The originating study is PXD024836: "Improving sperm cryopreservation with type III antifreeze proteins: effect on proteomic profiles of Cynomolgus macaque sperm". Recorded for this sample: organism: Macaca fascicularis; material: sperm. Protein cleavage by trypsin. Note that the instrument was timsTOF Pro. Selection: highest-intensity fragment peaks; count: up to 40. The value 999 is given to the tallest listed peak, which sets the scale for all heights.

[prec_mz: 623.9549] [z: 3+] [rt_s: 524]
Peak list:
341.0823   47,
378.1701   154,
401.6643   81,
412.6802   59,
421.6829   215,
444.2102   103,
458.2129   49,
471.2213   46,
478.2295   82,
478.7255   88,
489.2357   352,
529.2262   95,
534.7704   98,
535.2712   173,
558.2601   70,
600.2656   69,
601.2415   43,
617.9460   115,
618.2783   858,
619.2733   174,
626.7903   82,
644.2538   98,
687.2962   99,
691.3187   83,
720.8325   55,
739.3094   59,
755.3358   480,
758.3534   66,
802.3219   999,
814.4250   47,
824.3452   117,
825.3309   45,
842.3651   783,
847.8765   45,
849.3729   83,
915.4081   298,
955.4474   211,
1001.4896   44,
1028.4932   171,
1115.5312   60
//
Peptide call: SADREQDLLSHEQEGR
Est. probability: 99%
Not ruled out: nothing close
Modifications: none; Formula: C74H120N26O31; Monoisotopic mass: 1868.8613 Da; Backbone bonds with an ion: 8 of 15; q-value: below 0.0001; Neutral mass: 1868.843 Da; Residues the ladder does not order: S1-R4, E5-Q6, Q13-R16
Peaks accounted for: y6²⁺ at 378.1701, b7²⁺ at 401.6643, y7-H2O²⁺ at 412.6802, y7²⁺ at 421.6829, b8²⁺ at 458.2129, y4-H2O at 471.2213, y8²⁺ at 478.2295, y4 at 489.2357, y9²⁺ at 534.7704, b10²⁺ at 558.2601, y5-H2O at 600.2656, y5-NH3 at 601.2415, prec-H2O³⁺ at 617.9460, y5 at 618.2783, b11²⁺ at 626.7903, b6 at 687.2962, b12²⁺ at 691.3187, y12²⁺ at 720.8325, y6 at 755.3358, b7 at 802.3219, y7-H2O at 824.3452, y7-NH3 at 825.3309, y7 at 842.3651, y14-NH3²⁺ at 847.8765, b8 at 915.4081, y8 at 955.4474, b9 at 1028.4932, b10 at 1115.5312